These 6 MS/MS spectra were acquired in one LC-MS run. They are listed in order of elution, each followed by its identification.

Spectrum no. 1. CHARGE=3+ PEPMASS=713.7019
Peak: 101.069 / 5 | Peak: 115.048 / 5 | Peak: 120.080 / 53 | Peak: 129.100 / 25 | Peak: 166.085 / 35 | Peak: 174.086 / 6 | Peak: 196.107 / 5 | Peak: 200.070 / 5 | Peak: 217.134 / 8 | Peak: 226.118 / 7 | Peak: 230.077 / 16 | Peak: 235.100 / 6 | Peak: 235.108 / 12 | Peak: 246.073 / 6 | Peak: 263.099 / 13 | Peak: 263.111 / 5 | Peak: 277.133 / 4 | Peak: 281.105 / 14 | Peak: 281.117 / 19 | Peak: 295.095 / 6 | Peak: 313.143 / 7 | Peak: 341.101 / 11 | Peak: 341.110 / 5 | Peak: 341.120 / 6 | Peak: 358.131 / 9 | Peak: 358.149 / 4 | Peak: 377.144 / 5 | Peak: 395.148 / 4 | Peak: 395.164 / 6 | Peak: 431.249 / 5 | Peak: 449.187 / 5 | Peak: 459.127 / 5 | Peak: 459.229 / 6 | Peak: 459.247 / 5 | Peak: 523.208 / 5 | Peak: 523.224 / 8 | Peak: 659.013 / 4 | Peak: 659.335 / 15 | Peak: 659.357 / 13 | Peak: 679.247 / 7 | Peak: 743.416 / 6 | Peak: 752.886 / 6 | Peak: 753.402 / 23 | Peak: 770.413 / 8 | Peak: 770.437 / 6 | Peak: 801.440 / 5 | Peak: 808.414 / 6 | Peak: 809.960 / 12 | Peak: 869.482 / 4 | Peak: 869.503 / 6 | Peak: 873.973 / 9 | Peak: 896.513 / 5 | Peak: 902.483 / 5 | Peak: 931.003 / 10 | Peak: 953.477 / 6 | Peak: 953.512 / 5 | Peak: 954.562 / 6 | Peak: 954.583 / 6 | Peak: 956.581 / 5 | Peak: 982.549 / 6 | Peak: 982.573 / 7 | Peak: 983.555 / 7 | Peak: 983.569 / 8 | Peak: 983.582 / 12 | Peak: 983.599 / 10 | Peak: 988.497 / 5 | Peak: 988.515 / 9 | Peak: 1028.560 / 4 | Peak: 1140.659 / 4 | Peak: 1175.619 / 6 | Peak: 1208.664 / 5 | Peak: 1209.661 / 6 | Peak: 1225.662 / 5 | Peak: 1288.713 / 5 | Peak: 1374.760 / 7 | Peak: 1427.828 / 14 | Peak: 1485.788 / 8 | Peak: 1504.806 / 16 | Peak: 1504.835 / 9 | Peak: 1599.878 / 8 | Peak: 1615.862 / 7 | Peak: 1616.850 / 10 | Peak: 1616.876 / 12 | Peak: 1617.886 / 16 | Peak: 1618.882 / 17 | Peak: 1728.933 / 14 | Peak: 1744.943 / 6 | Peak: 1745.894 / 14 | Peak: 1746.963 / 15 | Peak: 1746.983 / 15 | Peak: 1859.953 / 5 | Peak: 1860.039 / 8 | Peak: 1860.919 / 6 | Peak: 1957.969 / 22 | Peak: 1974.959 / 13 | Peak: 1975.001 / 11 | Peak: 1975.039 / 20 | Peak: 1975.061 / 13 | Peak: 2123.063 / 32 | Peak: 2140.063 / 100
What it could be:
* NSKFHRVIKDFMIQGGDF | 90%
Matched intensity: 32%; Precursor neutral mass: 2138.084 Da
Annotated peaks: 101.069 is immonium Q | 120.080 is immonium F | 166.085 is y1 | 174.086 is a2 | 230.077 is int GGD | 263.099 is y2-H2O | 281.117 is y2 | 313.143 is b3-NH3 | 358.131 is int QGGD | 377.144 is y4-H2O | 395.164 is y4 | 459.229 is b4-H2O | 523.208 is y5 | 743.416 is b12-H2O++ | 753.402 is b6-NH3 | 770.413 is b6 | 869.482 is b7 | 954.562 is a8 | 982.549 is b8 | 983.555 is b8 isotope | 1208.664 is b10-NH3 | 1209.661 is b10-NH3 isotope | 1225.662 is b10 | 1485.788 is b12-H2O | 1599.878 is b13-NH3 | 1616.876 is b13 | 1617.886 is b13 isotope | 1618.882 is b13 2nd isotope | 1744.943 is b14

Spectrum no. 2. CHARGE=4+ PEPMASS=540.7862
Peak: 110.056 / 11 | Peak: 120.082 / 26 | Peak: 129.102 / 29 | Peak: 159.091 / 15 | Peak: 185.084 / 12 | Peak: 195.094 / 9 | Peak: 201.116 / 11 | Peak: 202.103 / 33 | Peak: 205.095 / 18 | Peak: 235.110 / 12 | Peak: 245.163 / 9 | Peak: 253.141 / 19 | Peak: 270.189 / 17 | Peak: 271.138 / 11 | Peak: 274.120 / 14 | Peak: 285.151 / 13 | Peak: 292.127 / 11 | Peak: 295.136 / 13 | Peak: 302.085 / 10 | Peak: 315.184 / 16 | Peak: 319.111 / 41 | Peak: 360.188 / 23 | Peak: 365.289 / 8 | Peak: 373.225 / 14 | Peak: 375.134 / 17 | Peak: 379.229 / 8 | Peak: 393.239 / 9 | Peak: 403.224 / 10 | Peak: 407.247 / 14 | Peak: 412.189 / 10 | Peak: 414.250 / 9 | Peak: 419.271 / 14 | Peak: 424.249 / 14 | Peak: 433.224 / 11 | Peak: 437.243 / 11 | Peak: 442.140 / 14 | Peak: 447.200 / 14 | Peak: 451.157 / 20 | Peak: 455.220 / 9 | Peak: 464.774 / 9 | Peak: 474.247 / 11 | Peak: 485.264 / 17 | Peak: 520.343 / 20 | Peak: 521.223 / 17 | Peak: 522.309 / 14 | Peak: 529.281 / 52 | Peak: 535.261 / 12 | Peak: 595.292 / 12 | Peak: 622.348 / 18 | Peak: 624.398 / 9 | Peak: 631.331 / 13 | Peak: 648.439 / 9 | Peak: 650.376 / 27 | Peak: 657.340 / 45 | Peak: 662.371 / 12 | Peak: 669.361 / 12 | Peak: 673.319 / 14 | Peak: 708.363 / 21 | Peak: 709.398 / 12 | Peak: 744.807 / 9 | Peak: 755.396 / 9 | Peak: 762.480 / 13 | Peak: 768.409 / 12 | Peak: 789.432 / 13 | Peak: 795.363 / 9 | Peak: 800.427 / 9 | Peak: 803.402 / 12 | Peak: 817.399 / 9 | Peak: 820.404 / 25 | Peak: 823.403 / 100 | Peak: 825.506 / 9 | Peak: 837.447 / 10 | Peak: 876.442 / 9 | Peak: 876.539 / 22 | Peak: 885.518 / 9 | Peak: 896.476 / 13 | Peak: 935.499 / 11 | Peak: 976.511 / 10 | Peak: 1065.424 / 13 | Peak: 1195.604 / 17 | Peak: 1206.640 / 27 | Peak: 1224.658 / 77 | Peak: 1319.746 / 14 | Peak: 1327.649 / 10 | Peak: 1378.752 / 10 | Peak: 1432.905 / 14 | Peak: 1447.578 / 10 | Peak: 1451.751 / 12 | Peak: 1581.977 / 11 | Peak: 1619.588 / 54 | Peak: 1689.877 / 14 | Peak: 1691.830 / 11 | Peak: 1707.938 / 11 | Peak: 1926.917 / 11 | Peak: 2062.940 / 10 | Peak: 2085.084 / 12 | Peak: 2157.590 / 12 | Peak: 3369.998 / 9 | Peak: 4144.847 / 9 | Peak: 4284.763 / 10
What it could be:
* LRHLKNTMETIDWKVFE | 90%
Matched intensity: 30%; Precursor neutral mass: 2159.116 Da
Annotated peaks: 120.082 is immonium F | 159.091 is immonium W | 253.141 is y4-NH3++ | 270.189 is b2 | 295.136 is y2 | 373.225 is b6-NH3++ | 407.247 is b3 | 412.189 is y6++ | 414.250 is int WKV | 520.343 is b4 | 522.309 is y4 | 529.281 is int DWKV | 648.439 is b5 | 669.361 is b11++ | 708.363 is y5 | 762.480 is b6 | 823.403 is y6 | 1206.640 is b10-H2O | 1224.658 is b10 | 1319.746 is b11-H2O

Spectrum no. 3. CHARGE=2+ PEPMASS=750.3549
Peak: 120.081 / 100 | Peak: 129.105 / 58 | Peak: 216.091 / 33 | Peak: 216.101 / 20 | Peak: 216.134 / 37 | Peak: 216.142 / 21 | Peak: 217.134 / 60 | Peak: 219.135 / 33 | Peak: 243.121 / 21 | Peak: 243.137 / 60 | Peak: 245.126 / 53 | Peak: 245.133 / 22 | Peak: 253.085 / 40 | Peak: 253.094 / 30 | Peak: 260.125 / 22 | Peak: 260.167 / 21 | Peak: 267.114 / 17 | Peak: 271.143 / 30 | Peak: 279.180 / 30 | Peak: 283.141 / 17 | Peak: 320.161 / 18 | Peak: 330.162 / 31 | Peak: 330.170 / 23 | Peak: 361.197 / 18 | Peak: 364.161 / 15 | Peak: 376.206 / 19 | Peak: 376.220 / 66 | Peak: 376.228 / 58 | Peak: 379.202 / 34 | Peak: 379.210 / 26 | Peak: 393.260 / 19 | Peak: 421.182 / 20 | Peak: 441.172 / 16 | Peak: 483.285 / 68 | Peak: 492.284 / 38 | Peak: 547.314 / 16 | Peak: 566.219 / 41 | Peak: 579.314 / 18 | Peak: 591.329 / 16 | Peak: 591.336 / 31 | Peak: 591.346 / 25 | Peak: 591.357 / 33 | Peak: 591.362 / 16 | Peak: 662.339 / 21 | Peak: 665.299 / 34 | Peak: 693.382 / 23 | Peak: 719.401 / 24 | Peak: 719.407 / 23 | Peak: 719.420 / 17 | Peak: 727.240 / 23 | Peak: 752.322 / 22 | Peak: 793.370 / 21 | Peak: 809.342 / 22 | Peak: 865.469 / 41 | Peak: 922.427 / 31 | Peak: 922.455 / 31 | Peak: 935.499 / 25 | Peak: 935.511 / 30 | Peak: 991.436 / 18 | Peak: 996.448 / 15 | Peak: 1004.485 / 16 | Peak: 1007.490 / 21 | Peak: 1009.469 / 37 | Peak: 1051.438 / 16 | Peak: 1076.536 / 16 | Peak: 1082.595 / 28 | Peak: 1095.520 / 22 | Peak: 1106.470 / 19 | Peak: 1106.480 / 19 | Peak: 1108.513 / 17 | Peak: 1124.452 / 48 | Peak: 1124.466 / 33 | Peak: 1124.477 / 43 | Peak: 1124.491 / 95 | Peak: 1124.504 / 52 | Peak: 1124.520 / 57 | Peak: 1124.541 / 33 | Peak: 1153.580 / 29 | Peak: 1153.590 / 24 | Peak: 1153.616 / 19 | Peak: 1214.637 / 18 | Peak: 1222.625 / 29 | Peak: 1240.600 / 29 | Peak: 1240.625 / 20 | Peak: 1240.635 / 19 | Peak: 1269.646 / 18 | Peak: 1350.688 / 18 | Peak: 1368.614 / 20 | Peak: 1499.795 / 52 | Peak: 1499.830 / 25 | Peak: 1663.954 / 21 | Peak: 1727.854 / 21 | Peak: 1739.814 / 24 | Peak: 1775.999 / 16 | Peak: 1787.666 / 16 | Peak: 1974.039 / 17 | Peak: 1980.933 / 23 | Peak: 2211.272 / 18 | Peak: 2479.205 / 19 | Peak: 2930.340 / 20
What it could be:
* SPEHDVSGISDPFL | 99%
Matched intensity: 18%; Precursor neutral mass: 1498.695 Da
Annotated peaks: 120.081 is immonium F | 279.180 is y2 | 376.220 is y3 | 566.219 is b5 | 665.299 is b6 | 752.322 is b7 | 809.342 is b8 | 922.427 is b9 | 991.436 is b10-H2O | 1009.469 is b10 | 1106.470 is b11-H2O | 1124.491 is b11 | 1368.614 is b13

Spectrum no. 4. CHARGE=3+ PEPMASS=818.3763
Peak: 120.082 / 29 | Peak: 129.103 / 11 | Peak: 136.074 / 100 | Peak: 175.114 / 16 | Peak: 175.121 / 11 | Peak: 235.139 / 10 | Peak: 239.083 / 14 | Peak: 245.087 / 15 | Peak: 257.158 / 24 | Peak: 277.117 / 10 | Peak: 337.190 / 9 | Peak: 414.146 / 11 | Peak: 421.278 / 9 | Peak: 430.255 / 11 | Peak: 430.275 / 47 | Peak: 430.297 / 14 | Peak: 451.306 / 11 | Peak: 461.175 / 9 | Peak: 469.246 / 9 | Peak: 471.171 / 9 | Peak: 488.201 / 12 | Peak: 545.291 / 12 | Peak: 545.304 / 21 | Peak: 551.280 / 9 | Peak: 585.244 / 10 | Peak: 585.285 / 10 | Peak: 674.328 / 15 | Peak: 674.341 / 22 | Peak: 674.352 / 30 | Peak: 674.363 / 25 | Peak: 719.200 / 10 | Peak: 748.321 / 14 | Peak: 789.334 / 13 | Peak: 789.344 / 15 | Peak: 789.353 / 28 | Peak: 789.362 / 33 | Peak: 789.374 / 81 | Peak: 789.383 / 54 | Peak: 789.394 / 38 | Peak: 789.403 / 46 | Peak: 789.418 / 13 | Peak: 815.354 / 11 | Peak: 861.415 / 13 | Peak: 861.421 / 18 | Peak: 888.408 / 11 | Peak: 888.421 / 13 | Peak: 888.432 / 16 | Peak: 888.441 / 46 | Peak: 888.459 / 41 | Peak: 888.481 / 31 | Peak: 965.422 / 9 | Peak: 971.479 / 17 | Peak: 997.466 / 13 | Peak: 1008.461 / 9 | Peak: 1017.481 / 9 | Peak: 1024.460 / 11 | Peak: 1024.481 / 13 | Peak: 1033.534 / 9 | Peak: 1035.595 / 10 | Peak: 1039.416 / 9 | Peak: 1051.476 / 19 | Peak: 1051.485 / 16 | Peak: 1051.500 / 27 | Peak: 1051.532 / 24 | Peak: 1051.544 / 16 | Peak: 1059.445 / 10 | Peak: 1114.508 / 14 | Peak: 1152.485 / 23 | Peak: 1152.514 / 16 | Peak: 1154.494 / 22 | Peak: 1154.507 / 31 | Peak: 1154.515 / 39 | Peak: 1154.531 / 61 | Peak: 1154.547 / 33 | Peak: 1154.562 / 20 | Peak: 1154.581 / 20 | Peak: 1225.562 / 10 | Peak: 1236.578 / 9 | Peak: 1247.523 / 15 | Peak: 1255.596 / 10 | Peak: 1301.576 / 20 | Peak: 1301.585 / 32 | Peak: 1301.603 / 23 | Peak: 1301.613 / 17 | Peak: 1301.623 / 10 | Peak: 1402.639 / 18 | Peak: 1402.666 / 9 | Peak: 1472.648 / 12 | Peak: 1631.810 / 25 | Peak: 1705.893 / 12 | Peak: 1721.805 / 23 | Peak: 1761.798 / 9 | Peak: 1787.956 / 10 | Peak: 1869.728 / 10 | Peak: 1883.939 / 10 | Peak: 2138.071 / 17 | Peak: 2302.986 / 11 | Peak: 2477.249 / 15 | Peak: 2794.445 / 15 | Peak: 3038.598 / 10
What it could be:
* LPKDDEYYQFCYVDEDGVVR | 99%
Matched intensity: 31%; Precursor neutral mass: 2452.107 Da
Annotated peaks: 120.082 is immonium F | 136.074 is immonium Y | 175.121 is y1 | 257.158 is y2-NH3 | 414.146 is int FCY | 430.275 is y4 | 488.201 is int KDDE | 545.304 is y5 | 551.280 is b5-H2O | 585.244 is int PKDDE | 674.352 is y6 | 748.321 is y18+++ | 789.374 is y7 | 861.415 is b7 | 888.441 is y8 | 1024.460 is b8 | 1051.500 is y9 | 1152.514 is b9 | 1154.515 is y10 | 1301.585 is y11 | 1402.639 is b11 | 1761.798 is b14-H2O

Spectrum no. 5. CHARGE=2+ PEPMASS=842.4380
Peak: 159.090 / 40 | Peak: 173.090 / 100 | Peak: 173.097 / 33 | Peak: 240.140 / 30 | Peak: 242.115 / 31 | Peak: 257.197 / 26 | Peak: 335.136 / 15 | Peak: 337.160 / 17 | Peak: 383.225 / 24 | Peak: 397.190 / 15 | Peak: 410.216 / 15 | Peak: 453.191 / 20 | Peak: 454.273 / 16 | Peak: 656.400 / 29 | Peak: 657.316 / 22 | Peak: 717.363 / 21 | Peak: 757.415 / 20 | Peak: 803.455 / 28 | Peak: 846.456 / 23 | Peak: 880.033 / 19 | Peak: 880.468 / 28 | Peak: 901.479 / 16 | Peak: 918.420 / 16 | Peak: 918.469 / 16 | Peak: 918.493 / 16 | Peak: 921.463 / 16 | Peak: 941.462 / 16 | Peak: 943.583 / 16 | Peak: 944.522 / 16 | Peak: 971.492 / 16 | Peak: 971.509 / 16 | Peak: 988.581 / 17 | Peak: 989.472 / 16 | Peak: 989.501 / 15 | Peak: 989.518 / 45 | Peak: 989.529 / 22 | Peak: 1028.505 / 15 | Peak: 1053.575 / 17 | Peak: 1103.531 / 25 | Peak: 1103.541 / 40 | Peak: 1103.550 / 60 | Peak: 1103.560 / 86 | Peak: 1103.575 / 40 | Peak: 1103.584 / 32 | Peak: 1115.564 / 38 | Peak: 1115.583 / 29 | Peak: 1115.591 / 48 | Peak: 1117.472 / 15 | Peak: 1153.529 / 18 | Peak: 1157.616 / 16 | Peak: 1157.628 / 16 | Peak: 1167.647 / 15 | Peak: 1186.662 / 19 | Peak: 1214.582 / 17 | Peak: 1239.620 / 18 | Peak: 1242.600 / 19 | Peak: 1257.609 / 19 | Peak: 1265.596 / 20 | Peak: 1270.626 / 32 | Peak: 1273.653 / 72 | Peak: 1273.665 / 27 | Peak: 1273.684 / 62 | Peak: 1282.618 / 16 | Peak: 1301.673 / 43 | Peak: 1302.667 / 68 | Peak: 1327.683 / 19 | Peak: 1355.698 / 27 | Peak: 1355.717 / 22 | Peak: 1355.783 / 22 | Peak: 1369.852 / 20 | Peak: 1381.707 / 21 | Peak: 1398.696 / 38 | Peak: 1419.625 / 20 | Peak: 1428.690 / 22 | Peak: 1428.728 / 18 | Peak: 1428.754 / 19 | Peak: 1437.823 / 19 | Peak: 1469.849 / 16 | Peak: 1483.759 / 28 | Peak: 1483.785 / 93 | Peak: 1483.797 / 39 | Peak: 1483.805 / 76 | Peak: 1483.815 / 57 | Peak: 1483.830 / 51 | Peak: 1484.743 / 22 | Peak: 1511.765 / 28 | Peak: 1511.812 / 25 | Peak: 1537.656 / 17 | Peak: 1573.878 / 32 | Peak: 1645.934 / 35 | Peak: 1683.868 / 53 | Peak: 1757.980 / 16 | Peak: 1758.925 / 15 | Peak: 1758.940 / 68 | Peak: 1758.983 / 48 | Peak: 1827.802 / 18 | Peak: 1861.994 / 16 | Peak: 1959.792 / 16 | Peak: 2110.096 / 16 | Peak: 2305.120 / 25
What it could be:
* SPGSVVFRNGNWPIPG | 85%
* something else | 15%
Matched intensity: 26%; Precursor neutral mass: 1682.861 Da
Annotated peaks: 159.090 is immonium W | 173.090 is y2 | 242.115 is b3 | 383.225 is y4 | 410.216 is b5-H2O | 944.522 is b9 | 1115.564 is b11 | 1157.616 is y10 | 1239.620 is y11-NH3 | 1273.653 is a12 | 1301.673 is b12 | 1302.667 is b12 isotope | 1355.717 is y12 | 1381.707 is b13-NH3 | 1398.696 is b13 | 1483.785 is a14 | 1511.765 is b14 | 1683.868 is p

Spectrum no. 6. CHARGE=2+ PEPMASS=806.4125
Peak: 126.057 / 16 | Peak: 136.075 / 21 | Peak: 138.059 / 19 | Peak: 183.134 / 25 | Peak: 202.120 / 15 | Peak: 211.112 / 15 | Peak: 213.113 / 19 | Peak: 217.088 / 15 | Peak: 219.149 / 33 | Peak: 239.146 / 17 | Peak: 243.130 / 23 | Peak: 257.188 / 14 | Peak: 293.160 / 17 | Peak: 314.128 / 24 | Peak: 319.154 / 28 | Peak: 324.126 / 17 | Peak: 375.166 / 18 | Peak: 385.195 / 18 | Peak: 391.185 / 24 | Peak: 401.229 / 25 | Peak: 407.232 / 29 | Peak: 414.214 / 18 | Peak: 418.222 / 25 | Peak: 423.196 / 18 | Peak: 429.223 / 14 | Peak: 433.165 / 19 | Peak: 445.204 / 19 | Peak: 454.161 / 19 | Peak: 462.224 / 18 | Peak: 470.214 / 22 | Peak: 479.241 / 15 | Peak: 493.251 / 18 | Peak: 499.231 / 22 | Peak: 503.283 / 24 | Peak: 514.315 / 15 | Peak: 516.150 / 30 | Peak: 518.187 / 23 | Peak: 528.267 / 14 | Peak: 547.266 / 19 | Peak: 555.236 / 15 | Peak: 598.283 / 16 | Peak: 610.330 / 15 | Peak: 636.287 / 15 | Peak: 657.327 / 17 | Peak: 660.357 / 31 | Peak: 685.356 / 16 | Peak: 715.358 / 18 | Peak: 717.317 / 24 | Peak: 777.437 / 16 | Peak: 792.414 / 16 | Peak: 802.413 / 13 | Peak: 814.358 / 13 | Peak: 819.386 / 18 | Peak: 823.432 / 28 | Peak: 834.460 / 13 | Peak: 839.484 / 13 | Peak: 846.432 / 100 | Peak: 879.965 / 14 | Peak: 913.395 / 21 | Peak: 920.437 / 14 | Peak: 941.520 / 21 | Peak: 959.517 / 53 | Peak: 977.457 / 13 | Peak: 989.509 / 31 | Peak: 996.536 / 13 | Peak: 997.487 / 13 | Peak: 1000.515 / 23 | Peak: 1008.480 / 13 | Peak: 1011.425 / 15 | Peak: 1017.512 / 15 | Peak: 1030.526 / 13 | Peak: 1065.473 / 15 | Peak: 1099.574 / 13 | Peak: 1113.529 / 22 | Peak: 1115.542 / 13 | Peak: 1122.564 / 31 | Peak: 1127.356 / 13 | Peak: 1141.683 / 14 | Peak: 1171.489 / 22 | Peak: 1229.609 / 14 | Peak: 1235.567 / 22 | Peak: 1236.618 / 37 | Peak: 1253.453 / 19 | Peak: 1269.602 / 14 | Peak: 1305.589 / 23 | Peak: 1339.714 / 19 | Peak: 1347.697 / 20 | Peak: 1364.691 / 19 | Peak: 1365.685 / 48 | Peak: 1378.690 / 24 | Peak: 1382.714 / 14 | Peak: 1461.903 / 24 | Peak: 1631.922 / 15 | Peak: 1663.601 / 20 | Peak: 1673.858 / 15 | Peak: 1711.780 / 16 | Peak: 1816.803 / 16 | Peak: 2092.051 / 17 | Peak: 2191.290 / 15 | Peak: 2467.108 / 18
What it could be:
* VFENYIADIEVDGK | 90%
Matched intensity: 24%; Precursor neutral mass: 1610.810 Da
Annotated peaks: 136.075 is immonium Y | 219.149 is a2 | 319.154 is y3 | 418.222 is y4 | 547.266 is y5 | 636.287 is b5-NH3 | 660.357 is y6 | 819.386 is b7-H2O | 846.432 is y8 | 941.520 is y9-H2O | 959.517 is y9 | 1122.564 is y10 | 1236.618 is y11 | 1365.685 is y12

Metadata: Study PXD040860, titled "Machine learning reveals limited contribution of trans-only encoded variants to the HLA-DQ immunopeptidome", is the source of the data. The material is from Homo sapiens. Sample details: run type: fraction series; strain: IHW09063; material: HLA-homozygous B lymphoblastoid cells; medium: RPMI with 15% fetal bovine serum and sodium pyruvate; extract: HLA-DQ-bound peptides (SPVL3 antibody affinity eluate); fraction: RP-HPLC fraction 23. Enzyme: none (no digestion step). Acquisition instrument: TripleTOF 5600.